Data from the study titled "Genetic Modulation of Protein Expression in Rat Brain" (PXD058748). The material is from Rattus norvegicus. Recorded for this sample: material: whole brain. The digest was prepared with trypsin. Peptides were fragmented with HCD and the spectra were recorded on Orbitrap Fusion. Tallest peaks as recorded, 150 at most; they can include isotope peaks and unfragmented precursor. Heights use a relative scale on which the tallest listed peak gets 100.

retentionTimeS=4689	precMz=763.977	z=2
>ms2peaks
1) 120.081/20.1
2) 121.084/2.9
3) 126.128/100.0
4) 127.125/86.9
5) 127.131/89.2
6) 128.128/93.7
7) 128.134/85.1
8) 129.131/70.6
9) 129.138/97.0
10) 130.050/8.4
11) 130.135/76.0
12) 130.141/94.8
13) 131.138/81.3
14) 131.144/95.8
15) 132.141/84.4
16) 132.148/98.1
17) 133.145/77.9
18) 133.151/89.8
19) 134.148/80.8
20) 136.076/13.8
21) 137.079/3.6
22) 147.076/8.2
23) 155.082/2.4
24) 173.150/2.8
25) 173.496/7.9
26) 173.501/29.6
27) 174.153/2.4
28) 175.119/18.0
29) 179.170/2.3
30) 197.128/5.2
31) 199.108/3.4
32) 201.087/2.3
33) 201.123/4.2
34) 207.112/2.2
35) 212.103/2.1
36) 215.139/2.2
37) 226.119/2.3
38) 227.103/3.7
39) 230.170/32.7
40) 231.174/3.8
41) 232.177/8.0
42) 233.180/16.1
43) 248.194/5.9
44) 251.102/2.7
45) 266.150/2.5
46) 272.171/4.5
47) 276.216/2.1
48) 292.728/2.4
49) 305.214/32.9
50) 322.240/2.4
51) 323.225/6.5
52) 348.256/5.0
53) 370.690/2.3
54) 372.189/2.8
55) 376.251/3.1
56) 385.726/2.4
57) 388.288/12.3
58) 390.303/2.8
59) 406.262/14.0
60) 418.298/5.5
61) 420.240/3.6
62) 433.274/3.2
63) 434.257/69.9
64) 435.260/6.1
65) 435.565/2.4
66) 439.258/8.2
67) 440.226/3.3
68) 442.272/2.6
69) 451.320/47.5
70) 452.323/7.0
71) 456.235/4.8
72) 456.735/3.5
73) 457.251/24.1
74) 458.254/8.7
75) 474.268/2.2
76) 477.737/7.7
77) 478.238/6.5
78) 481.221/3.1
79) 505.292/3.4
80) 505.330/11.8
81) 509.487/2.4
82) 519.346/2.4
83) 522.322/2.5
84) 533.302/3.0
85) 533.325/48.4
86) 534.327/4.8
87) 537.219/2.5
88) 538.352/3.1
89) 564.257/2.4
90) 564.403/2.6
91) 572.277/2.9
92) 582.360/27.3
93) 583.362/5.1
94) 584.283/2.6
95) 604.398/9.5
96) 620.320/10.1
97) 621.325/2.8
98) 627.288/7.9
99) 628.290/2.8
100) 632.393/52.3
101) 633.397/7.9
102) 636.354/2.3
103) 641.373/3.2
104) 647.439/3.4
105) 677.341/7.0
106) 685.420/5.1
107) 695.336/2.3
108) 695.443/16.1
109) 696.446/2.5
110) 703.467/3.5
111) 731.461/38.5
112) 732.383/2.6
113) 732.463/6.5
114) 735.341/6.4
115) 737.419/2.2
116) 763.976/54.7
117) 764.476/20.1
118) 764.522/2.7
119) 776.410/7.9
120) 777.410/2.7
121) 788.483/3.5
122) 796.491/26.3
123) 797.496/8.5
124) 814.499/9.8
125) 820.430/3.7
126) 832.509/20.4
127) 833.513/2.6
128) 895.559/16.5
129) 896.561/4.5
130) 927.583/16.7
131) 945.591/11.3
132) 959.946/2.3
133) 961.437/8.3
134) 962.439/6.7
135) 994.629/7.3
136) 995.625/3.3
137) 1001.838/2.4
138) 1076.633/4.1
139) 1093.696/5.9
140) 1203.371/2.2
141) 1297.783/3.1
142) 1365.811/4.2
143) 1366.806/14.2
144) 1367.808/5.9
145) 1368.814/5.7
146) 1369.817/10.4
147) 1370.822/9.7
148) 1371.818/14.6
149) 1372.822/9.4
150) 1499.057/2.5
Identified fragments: 451.320 is y1 | 582.360 is y2 | 695.443 is y3 | 796.491 is y4 | 895.559 is y5 | 994.629 is y6 | 1093.696 is y7 | 434.257 is b1 | 533.325 is b2 | 632.393 is b3 | 731.461 is b4 | 832.509 is b5 | 945.591 is b6 | 1076.633 is b7 | 538.352 is y7-18^2 | 814.499 is b5-18 | 927.583 is b6-18 | 406.262 is a1 | 505.330 is a2 | 604.398 is a3 | 703.467 is a4 | 763.976 is parent^2 | 197.128 is int TL-18 | 201.123 is int VT | 215.139 is int TL | 305.214 is cleaved tag | 126.128 is reporter ion | 127.125 is reporter ion | 127.131 is reporter ion | 128.128 is reporter ion | 128.134 is reporter ion | 129.131 is reporter ion | 129.138 is reporter ion | 130.135 is reporter ion | 130.141 is reporter ion | 131.138 is reporter ion | 131.144 is reporter ion | 132.141 is reporter ion | 132.148 is reporter ion | 133.145 is reporter ion | 133.151 is reporter ion | 134.148 is reporter ion | 435.260 is b1 isotope | 452.323 is y1 isotope | 534.327 is b2 isotope | 583.362 is y2 isotope | 633.397 is b3 isotope | 696.446 is y3 isotope | 732.463 is b4 isotope | 764.476 is parent^2 isotope | 797.496 is y4 isotope | 833.513 is b5 isotope | 896.561 is y5 isotope | 995.625 is y6 isotope
Hits:
#1 (+304.21)-EVVVTLMK(+304.21) - firm
Mods: a TMTpro tag on the N-terminus and a TMTpro tag on K8
Monoisotopic mass: 1525.9399 Da
Bonds covered: 7 of 7
Taxon: Rattus norvegicus
Precursor neutral mass: 1525.939 Da
Residues the ladder does not order: none